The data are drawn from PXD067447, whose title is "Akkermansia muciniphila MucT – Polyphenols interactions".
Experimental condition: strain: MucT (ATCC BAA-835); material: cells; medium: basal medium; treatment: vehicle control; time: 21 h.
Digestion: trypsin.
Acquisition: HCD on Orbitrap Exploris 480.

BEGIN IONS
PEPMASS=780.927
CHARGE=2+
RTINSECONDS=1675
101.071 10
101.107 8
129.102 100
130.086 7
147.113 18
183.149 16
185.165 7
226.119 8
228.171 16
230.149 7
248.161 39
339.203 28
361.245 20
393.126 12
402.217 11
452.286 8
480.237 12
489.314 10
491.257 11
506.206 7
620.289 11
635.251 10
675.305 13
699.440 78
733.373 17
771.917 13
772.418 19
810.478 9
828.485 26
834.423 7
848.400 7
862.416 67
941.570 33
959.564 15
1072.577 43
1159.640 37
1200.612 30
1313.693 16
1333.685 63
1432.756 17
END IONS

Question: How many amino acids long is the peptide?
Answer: 13 amino acid residues.

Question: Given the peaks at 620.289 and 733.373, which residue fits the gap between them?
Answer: The residue matching the gap of 113.084 is leucine or isoleucine (L/I), residue mass 113.084.

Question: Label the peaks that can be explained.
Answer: y1 +K = 147.113, y2 +T = 248.161, y3 +I = 361.245, y6 +PLQ = 699.440, y7 +E = 828.485, y8 +L = 941.570, y10 +SM = 1159.640, y11 +C[Propionamide] = 1333.685, y12 +V = 1432.756, b2 +KV = 228.171, b3 +C[Propionamide] = 402.217, b5 +SM = 620.289, b6 +L = 733.373, b7 +E = 862.416, b8++ +P = 480.237, b10 +LQ = 1200.612, b11 +I = 1313.693, y1-H2O = 129.102, y1-NH3 = 130.086, y2-H2O = 230.149, y7-H2O = 810.478, a1 = 101.107, a7 = 834.423, precursor-H2O++ = 771.917, precursor-NH3++ = 772.418, internal PLQ = 339.203, internal C[Propionamide]SM = 393.126, internal PLQI = 452.286, Q immonium = 101.071

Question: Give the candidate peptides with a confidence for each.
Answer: {"KVC[Propionamide]SMLEPLQITK": 0.90}